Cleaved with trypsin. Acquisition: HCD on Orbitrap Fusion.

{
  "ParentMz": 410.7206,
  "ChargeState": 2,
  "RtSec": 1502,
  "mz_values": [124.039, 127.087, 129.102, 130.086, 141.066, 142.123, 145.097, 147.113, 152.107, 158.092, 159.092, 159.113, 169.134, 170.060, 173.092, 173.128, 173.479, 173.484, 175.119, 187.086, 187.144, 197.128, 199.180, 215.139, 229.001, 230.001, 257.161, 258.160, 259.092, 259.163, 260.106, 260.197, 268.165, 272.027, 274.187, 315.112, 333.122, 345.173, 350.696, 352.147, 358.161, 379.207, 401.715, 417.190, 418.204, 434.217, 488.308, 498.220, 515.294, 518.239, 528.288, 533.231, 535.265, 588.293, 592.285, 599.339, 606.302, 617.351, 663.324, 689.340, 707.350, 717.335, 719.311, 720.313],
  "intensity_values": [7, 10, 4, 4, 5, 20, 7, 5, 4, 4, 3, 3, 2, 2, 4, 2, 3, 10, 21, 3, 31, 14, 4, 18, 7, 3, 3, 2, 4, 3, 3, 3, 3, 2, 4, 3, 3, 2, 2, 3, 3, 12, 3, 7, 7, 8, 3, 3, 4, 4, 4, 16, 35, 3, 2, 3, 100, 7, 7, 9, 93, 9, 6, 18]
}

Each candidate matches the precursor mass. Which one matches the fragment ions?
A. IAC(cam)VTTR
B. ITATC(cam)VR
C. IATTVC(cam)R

Final answer: B, ITATC(cam)VR.

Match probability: 0.99
Interpreted peaks: 175.119 is y1; 274.187 is y2; 434.217 is y3; 535.265 is y4; 606.302 is y5; 707.350 is y6; 215.139 is b2; 158.092 is y1-NH3; 257.161 is y2-NH3; 417.190 is y3-NH3; 518.239 is y4-NH3; 588.293 is y5-H2O; 689.340 is y6-H2O; 345.173 is y6-H2O++; 197.128 is b2-H2O; 268.165 is b3-H2O; 187.144 is a2; 401.715 is precursor-H2O++; 145.097 is internal-TA-CO; 173.092 is internal-TA; 260.106 is internal-C(cam)V; 315.112 is internal-ATC(cam)-H2O; 333.122 is internal-ATC(cam)